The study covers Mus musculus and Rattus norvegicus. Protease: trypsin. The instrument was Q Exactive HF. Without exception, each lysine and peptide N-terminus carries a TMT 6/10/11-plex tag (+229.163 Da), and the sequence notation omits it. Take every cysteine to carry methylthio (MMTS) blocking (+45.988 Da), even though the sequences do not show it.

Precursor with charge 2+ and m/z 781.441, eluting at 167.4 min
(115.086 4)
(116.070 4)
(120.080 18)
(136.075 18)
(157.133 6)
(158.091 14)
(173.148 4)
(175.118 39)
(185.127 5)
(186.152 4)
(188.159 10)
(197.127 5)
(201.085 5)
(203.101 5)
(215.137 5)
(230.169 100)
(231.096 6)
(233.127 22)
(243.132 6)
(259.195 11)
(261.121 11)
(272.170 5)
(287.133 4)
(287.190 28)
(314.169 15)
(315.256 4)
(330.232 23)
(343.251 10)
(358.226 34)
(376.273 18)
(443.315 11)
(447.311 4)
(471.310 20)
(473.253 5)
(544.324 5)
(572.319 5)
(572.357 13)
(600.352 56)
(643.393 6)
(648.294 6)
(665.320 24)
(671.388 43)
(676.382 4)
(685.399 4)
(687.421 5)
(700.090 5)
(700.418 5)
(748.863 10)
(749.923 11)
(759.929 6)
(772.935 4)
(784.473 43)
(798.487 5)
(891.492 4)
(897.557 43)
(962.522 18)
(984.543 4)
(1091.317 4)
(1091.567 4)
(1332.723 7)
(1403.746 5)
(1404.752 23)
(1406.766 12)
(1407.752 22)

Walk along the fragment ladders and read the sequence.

The neutral mass of the precursor (m/z 781.441, 2+) is 1560.867 Da.

Beginning at water plus a proton (19.018), read the y ions from the C-terminus:
y1 175.118: +156.100 = R
y 665.320: +490.202 = a gap that this step does not resolve
y 891.492: +226.172 = maybe L/I + L/I
y 962.522: +71.030 = A
y 1091.567: +129.045 = E
Remainder from the last y ion to MH+: 470.31 = a gap (could be L/I + Q, after taking off the terminal +229.16, in either order)

Series: b; read from: N-terminus; start: a proton (1.007):
b1 287.190: +286.183 = G with the terminal +229.16
b2 358.226: +71.036 = A
b3 471.310: +113.084 = L/I
b4 600.352: +129.042 = E
b5 671.388: +71.036 = A
b6 784.473: +113.085 = L/I
b7 897.557: +113.084 = L/I

Putting the steps together: GALEALL(490.202 Da)R. This is not a full sequence. Leu and Ile weigh the same, so both are written L.

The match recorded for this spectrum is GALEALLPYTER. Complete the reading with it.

490.202 Da is PYTE, whose residues add up to 490.206.
The whole peptide comes to 1560.871 Da, against 1560.867 measured.

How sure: 99%
Annotated peaks:
  175.12 y1 +R
  665.32 y5
  891.49 y7 +LL
  962.52 y8 +A
  1091.57 y9 +E
  287.19 b1 +G
  358.23 b2 +A
  471.31 b3 +L
  600.35 b4 +E
  671.39 b5 +A
  784.47 b6 +L
  897.56 b7 +L
  158.09 y1-NH3
  287.13 y2-NH3
  648.29 y5-NH3
  473.25 y8-NH3++
  259.20 a1
  330.23 a2
  443.32 a3
  572.36 a4
  643.39 a5
  157.13 AL-CO internal
  185.13 AL internal
  201.09 EA internal
  203.10 TE-CO internal
  215.14 LE-CO internal
  231.10 TE internal
  233.13 PY-CO internal
  243.13 LE internal
  261.12 PY internal
  314.17 ALE internal
  136.08 Imm-Y
  230.17 intact tag